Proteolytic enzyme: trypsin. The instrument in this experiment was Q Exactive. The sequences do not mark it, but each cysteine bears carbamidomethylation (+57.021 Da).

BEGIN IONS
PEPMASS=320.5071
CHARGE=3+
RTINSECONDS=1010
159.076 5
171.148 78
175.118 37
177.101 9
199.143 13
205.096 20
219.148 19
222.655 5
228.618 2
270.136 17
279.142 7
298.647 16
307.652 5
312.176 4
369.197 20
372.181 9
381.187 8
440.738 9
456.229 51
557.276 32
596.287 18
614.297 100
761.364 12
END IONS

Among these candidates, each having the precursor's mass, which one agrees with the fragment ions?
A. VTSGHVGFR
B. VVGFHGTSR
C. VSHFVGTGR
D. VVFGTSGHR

Option D. How many b and y ions match? 1 for A, 6 for B, 1 for C and 12 for D.

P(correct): 99%
Fragment annotation: 159.08 (internal GT); 171.15 (a2); 175.12 (y1); 177.10 (internal FG-CO); 199.14 (b2); 205.10 (internal FG); 228.62 (y4++); 270.14 (y5-H2O++); 279.14 (y5++); 298.65 (y6-H2O++); 307.65 (y6++); 312.18 (y2); 369.20 (y3); 372.18 (y7-H2O++); 381.19 (y7++); 456.23 (y4); 557.28 (y5); 596.29 (y6-H2O); 614.30 (y6); 761.36 (y7)